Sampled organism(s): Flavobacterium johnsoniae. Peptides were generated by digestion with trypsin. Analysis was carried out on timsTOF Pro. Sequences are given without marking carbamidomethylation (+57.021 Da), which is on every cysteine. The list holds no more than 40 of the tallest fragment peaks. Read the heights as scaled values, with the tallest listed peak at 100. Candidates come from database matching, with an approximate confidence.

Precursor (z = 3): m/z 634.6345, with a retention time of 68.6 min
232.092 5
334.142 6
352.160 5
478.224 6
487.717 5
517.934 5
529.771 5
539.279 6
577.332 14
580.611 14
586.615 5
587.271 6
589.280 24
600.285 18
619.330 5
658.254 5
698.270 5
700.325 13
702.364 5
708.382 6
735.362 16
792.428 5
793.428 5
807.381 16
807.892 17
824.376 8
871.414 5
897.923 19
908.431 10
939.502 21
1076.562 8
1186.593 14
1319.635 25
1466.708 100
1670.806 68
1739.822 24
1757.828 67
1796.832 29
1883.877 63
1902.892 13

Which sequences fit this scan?
SGSGFFDQHFSQPFSVK
Assignment confidence: secure

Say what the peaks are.
577.332 y5 | 792.428 y7 | 939.502 y8 | 1076.562 y9 | 1319.635 y11 | 1466.708 y12 | 807.381 y13++ | 1670.806 y14 | 1757.828 y15 | 586.615 y15+++ | 232.092 b3 | 698.270 b7 | 529.771 y9-H2O++ | 1186.593 y10-H2O | 1739.822 y15-H2O | 1796.832 y16-H2O